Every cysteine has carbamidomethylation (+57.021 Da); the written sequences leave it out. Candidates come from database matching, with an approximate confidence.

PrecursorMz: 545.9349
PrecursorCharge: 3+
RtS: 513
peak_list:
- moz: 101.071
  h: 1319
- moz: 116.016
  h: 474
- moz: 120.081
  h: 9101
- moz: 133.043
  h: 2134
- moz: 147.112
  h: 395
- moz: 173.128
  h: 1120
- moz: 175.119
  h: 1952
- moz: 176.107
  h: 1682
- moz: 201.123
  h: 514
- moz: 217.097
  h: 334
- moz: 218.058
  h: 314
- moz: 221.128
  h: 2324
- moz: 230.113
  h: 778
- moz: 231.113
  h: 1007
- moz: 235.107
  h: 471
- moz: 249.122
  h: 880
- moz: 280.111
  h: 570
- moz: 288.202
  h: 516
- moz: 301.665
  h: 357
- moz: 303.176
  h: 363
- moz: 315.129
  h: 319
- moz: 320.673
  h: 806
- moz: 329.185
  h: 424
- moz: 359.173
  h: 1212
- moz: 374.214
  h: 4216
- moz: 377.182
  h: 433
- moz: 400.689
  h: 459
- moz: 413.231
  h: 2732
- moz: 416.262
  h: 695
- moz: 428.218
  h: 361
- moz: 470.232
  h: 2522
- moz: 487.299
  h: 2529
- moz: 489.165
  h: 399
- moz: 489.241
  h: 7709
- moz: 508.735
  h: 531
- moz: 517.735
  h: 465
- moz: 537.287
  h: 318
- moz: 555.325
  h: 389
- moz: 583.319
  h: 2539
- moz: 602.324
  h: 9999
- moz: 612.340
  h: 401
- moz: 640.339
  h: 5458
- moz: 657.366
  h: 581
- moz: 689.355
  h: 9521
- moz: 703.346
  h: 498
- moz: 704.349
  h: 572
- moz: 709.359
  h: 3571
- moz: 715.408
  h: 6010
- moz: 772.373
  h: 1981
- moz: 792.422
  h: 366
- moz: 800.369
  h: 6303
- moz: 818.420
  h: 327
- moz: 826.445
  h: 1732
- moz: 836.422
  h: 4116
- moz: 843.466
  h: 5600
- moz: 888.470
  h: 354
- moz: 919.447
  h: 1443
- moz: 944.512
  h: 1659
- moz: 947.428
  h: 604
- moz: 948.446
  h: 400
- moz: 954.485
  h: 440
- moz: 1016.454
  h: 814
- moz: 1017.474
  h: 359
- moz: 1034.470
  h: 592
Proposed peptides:
1. RPSELGCFSLDAQR, probability 99%
Formula: C68H110N22O23S
Share of listed intensity explained: 65%
Neutral mass: 1634.783 Da
Matched peaks: y5 at 602.324 | y6 at 689.355 | Imm-F at 120.081 | y4 at 489.241 | b7 at 800.369 | b6 at 640.339 | y3 at 374.214 | y7 at 836.422 | b5 at 583.319 | b4 at 470.232 | Imm-C(cam) at 133.043 | a7 at 772.373 | y1 at 175.119 | Imm-Q at 101.071 | int SL-CO at 173.128 | b9-H2O at 1016.454 | b6++ at 320.673 | b9 at 1034.470 | b9-H2O++ at 508.735 | int SL at 201.123 | int FS at 235.107 | b9++ at 517.735 | b7++ at 400.689 | a6 at 612.340 | a5 at 555.325 | y2 at 303.176 | y5++ at 301.665 | int FS-H2O at 217.097 | y7-H2O at 818.420 | int DAQ at 315.129 | int GC at 218.058

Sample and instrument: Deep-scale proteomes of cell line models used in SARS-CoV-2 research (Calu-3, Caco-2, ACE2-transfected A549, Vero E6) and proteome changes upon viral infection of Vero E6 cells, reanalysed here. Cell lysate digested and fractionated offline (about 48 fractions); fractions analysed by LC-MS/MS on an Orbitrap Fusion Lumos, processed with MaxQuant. Proteolysis was carried out with trypsin. Measurements were performed with Orbitrap Fusion Lumos as the instrument.